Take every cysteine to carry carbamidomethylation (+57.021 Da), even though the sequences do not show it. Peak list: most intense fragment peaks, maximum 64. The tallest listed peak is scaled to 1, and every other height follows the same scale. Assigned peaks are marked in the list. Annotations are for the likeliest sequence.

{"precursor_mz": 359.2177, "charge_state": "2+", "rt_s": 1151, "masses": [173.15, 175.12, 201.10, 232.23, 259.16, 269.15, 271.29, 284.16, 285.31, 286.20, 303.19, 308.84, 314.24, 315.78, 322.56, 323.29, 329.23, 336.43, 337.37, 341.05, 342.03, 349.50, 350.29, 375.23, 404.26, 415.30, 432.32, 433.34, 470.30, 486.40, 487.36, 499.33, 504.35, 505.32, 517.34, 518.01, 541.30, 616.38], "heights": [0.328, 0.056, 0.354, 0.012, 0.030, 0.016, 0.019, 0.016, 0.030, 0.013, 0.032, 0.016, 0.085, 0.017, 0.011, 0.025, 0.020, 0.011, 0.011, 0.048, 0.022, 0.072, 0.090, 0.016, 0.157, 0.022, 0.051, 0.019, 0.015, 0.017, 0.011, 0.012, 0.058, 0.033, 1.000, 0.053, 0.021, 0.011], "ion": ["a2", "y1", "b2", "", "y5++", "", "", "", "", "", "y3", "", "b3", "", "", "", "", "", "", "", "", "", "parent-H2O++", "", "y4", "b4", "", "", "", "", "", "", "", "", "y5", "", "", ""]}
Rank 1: TVITAGR, probability 99%
Monoisotopic mass: 716.4181 Da | Precursor mass error: +3.8 ppm | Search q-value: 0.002 | From protein: Trehalose monomycolate exporter MmpL3 (mmpL3, P9WJV5) | Residues: 277-283 | Species: Mycobacterium tuberculosis | Neutral mass: 716.421 Da | Order taken from the database: T1-V2, A5-G6

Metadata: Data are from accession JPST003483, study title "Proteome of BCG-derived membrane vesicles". Derived from Mycobacterium tuberculosis variant bovis BCG. Experimental condition: strain: BCG; material: membrane vesicles; extract: SDS-PAGE in-gel tryptic digest. Proteins were cut into peptides with trypsin. Instrument used: LTQ Orbitrap Velos Pro. MS2 resolution: low (0.5 m/z tolerance).